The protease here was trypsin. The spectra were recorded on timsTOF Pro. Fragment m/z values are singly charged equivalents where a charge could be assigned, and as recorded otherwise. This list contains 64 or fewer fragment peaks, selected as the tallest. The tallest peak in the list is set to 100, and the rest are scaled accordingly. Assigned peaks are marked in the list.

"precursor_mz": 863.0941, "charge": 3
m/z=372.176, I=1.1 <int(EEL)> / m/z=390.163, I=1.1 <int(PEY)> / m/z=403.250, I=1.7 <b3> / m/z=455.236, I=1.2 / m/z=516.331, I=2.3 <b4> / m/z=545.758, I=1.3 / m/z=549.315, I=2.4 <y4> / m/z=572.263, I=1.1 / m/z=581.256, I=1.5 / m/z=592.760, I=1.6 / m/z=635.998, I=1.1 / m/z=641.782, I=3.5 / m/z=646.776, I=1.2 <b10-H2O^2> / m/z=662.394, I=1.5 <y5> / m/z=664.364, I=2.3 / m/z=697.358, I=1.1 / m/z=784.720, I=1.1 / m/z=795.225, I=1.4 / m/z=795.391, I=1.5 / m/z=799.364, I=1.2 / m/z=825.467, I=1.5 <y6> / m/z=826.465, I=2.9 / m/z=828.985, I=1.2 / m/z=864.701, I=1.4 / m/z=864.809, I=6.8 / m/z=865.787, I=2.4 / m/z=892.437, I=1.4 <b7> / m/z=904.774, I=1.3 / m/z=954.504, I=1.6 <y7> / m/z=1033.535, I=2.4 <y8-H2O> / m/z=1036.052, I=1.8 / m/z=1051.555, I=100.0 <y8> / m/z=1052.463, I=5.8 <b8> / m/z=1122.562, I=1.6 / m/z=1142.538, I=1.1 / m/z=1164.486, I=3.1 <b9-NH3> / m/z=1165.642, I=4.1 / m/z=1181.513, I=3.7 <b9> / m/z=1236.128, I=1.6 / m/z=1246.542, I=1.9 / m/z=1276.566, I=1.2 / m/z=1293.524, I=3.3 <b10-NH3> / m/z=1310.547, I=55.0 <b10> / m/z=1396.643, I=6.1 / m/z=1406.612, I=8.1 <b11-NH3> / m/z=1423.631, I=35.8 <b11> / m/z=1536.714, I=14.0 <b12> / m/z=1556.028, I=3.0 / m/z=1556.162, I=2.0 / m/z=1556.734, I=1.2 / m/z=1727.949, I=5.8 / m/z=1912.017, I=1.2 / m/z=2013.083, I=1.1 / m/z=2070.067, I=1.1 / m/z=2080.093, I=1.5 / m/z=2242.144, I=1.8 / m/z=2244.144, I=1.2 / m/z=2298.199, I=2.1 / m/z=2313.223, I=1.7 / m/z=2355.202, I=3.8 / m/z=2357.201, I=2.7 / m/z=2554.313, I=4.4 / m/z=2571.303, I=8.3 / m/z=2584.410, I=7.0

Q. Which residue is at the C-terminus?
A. The residue is arginine (R).

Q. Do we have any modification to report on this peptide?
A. Yes (oxidation on M5 and carbamidomethylation on C8).

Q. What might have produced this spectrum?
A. RVFIM[Oxidation]DNC[Carbamidomethyl]EELIPEYLNFIR
Certainty: 0.99